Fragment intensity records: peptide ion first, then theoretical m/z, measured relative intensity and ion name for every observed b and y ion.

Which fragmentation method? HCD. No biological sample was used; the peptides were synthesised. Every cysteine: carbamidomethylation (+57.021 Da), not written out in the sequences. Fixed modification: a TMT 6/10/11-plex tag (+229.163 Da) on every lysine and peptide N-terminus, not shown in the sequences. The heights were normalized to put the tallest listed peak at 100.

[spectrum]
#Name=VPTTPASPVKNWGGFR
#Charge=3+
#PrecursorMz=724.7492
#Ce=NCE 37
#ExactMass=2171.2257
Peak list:
175.1190 16 [y(1)]
329.2386 100 [b(1)]
379.2088 2 [y(3)]
426.2914 1 [b(2)]
436.2303 6 [y(4)]
527.3391 6 [b(3)]
547.3088 2 [y(7) 2+]
622.3096 6 [y(5)]
628.3867 19 [b(4)]
645.3694 19 [y(9) 2+]
688.8854 11 [y(10) 2+]
718.9475 4 [b(10) 2+]
736.3525 7 [y(6)]
772.9304 51 [y(12) 2+]
775.9689 4 [b(11) 2+]
796.4766 4 [b(6)]
823.4542 14 [y(13) 2+]
873.9781 10 [y(14) 2+]
883.5087 6 [b(7)]
897.5193 1 [b(13) 2+]
922.5045 93 [y(15) 2+]
926.0301 1 [b(14) 2+]
999.5643 5 [b(15) 2+]
1093.6105 5 [y(7)]
1192.6788 2 [y(8)]
1289.7316 14 [y(9)]
1376.7637 6 [y(10)]
1447.8008 4 [y(11)]
1544.8535 14 [y(12)]
1645.9012 2 [y(13)]

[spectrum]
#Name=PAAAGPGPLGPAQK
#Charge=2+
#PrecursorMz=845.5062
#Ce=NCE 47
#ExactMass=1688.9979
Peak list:
327.2230 7 [b(1)]
376.2757 30 [y(1)]
398.2601 100 [b(2)]
469.2972 78 [b(3)]
470.2949 8 [y(7) 2+]
504.3343 13 [y(2)]
540.3343 33 [b(4)]
575.3714 4 [y(3)]
597.3558 28 [b(5)]
672.4242 15 [y(4)]
694.4086 2 [b(6)]
729.4457 15 [y(5)]
751.4300 15 [b(7)]
842.5297 2 [y(6)]
939.5825 3 [y(7)]
961.5668 1 [b(9)]
996.6039 1 [y(8)]
1018.5883 1 [b(10)]
1093.6567 1 [y(9)]

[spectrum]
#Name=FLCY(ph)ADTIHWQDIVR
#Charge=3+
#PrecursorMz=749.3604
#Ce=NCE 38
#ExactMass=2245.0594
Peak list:
175.1190 39 [y(1)]
274.1874 6 [y(2)]
377.2386 15 [b(1)]
387.2714 35 [y(3)]
477.2512 56 [y(7) 2+]
490.3227 28 [b(2)]
502.2984 11 [y(4)]
533.7933 3 [y(8) 2+]
630.3569 44 [y(5)]
641.8306 2 [y(10) 2+]
650.3533 21 [b(3)]
715.8225 10 [b(9) 2+]
816.4363 100 [y(6)]
893.3830 14 [b(4)]
930.4049 12 [b(12) 2+]
953.4952 50 [y(7)]
964.4201 9 [b(5)]
1066.5792 7 [y(8)]
1079.4470 33 [b(6)]
1167.6270 6 [y(9)]
1180.4948 15 [b(7)]
1282.6538 3 [y(10)]
1293.5787 10 [b(8)]

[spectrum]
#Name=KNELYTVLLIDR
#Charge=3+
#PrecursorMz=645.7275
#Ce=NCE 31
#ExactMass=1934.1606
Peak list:
175.1190 99 [y(1)]
290.1459 4 [y(2)]
294.2177 10 [b(1) 2+]
351.2392 8 [b(2) 2+]
403.2299 7 [y(3)]
415.2607 7 [y(7) 2+]
415.7604 79 [b(3) 2+]
472.3025 65 [b(4) 2+]
516.3140 14 [y(4)]
553.3344 4 [y(9) 2+]
553.8342 53 [b(5) 2+]
604.3580 55 [b(6) 2+]
629.3981 25 [y(5)]
653.8922 77 [b(7) 2+]
710.4342 100 [b(8) 2+]
728.4665 20 [y(6)]
766.9763 53 [b(9) 2+]
823.5183 7 [b(10) 2+]
829.5142 33 [y(7)]
830.5136 15 [b(3)]
881.0317 82 [b(11) 2+]
943.5977 5 [b(4)]
992.5775 41 [y(8)]
1105.6616 24 [y(9)]
1106.6610 15 [b(5)]
1207.7087 2 [b(6)]
1234.7042 5 [y(10)]
1306.7771 4 [b(7)]
1348.7471 7 [y(11)]

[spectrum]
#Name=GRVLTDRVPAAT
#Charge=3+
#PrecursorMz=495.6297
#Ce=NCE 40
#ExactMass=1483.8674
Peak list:
120.0655 86 [y(1)]
191.1026 22 [y(2)]
222.1500 64 [b(2) 2+]
271.6842 5 [b(3) 2+]
287.1917 9 [b(1)]
328.2263 9 [b(4) 2+]
359.1925 17 [y(4)]
378.7501 10 [b(5) 2+]
436.2636 100 [b(6) 2+]
443.2928 3 [b(2)]
458.2609 2 [y(5)]
514.3141 16 [b(7) 2+]
612.3747 7 [b(9) 2+]
614.3621 26 [y(6)]
647.8933 5 [b(10) 2+]
729.3890 9 [y(7)]
830.4366 7 [y(8)]
871.5199 9 [b(6)]
943.5208 5 [y(9)]
1042.5891 3 [y(10)]

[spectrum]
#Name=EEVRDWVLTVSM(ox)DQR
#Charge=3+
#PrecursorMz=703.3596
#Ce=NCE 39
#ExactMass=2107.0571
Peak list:
175.1190 14 [y(1)]
303.1775 100 [y(2)]
359.2128 6 [b(1)]
372.2161 5 [b(4) 2+]
418.2045 2 [y(3)]
429.7296 19 [b(5) 2+]
488.2554 11 [b(2)]
522.7692 4 [b(6) 2+]
572.3034 7 [b(7) 2+]
587.3238 3 [b(3)]
628.8455 7 [b(8) 2+]
652.2719 1 [y(5)]
679.3693 13 [b(9) 2+]
728.9035 7 [b(10) 2+]
772.4196 6 [b(11) 2+]
810.9117 1 [y(13) 2+]
852.3880 1 [y(7)]
858.4518 2 [b(5)]
903.4507 3 [b(13) 2+]
1143.5996 1 [b(7)]
1256.6836 1 [b(8)]

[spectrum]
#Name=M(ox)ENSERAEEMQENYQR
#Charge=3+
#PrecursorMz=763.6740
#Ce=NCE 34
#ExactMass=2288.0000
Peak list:
175.1190 100 [y(1)]
580.2838 75 [y(4)]
596.7769 25 [b(8) 2+]
661.2982 25 [b(9) 2+]
709.3264 75 [y(5)]
727.3281 75 [y(11) 2+]
790.8478 25 [b(11) 2+]
855.3690 50 [b(12) 2+]
892.3868 25 [y(14) 2+]
912.3905 25 [b(13) 2+]
956.9081 25 [y(15) 2+]
968.4254 25 [y(7)]
1097.4680 25 [y(8)]

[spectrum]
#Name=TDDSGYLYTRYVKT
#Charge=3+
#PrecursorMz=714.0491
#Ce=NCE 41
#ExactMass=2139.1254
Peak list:
120.0655 2 [y(1)]
331.2179 35 [b(1)]
446.2448 75 [b(2)]
448.2818 7 [y(5) 2+]
477.3234 74 [y(2)]
498.8056 5 [y(6) 2+]
561.2718 100 [b(3)]
576.3918 34 [y(3)]
580.3373 4 [y(7) 2+]
636.8793 4 [y(8) 2+]
648.3038 17 [b(4)]
701.3460 11 [b(10) 2+]
705.3253 97 [b(5)]
718.4109 2 [y(9) 2+]
739.4551 39 [y(4)]
746.9217 3 [y(10) 2+]
782.8777 6 [b(11) 2+]
790.4377 34 [y(11) 2+]
832.4119 3 [b(12) 2+]
847.9512 14 [y(12) 2+]
868.3886 89 [b(6)]
895.5563 2 [y(5)]
905.4647 9 [y(13) 2+]
981.4727 43 [b(7)]
996.6039 3 [y(6)]
1144.5360 11 [b(8)]
1159.6672 5 [y(7)]
1245.5836 4 [b(9)]
1272.7513 4 [y(8)]

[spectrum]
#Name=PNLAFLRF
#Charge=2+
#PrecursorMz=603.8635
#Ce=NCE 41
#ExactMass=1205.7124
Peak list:
166.0863 7 [y(1)]
322.1874 5 [y(2)]
435.2714 7 [y(3)]
441.2659 31 [b(2)]
521.3240 5 [b(7) 2+]
554.3500 48 [b(3)]
582.3398 5 [y(4)]
625.3871 100 [b(4)]
653.3770 11 [y(5)]
766.4610 8 [y(6)]
772.4555 66 [b(5)]
880.5040 7 [y(7)]
885.5396 23 [b(6)]

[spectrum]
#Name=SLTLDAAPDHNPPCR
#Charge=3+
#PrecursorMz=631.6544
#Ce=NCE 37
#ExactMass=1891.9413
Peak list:
175.1190 16 [y(1)]
265.1312 2 [y(4) 2+]
317.2022 7 [b(1)]
322.1527 7 [y(5) 2+]
335.1496 2 [y(2)]
390.6821 13 [y(6) 2+]
430.2863 13 [b(2)]
432.2024 10 [y(3)]
448.1956 2 [y(7) 2+]
496.7220 18 [y(8) 2+]
529.2551 100 [y(4)]
531.3340 31 [b(3)]
532.2405 4 [y(9) 2+]
567.7591 1 [y(10) 2+]
625.8326 5 [b(10) 2+]
643.2980 34 [y(5)]
644.4180 5 [b(4)]
682.8540 6 [b(11) 2+]
731.3804 1 [b(12) 2+]
759.4450 92 [b(5)]
780.3570 25 [y(6)]
830.4821 49 [b(6)]
895.3839 9 [y(7)]
901.5192 33 [b(7)]
992.4366 33 [y(8)]
1063.4738 4 [y(9)]
1113.5989 14 [b(9)]
1134.5109 2 [y(10)]
1249.5378 2 [y(11)]

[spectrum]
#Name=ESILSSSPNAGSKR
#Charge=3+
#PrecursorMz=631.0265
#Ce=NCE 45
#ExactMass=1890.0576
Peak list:
175.1190 37 [y(1)]
310.2081 1 [y(3) 2+]
338.7188 3 [y(4) 2+]
359.2128 50 [b(1)]
431.2588 1 [y(6) 2+]
446.2448 91 [b(2)]
479.7852 17 [y(7) 2+]
523.3012 6 [y(8) 2+]
559.3289 100 [b(3)]
566.8173 3 [y(9) 2+]
610.3333 7 [y(10) 2+]
619.4089 2 [y(3)]
666.8753 6 [y(11) 2+]
672.4130 49 [b(4)]
676.4304 9 [y(4)]
723.4173 3 [y(12) 2+]
747.4675 8 [y(5)]
759.4450 28 [b(5)]
766.9333 3 [y(13) 2+]
846.4770 14 [b(6)]
858.9803 3 [b(13) 2+]
861.5104 8 [y(6)]
933.5090 11 [b(7)]
958.5632 28 [y(7)]
1045.5952 12 [y(8)]
1132.6272 11 [y(9)]
1144.6047 2 [b(9)]
1215.6418 1 [b(10)]
1219.6592 22 [y(10)]
1332.7433 12 [y(11)]
1445.8274 1 [y(12)]
1532.8594 2 [y(13)]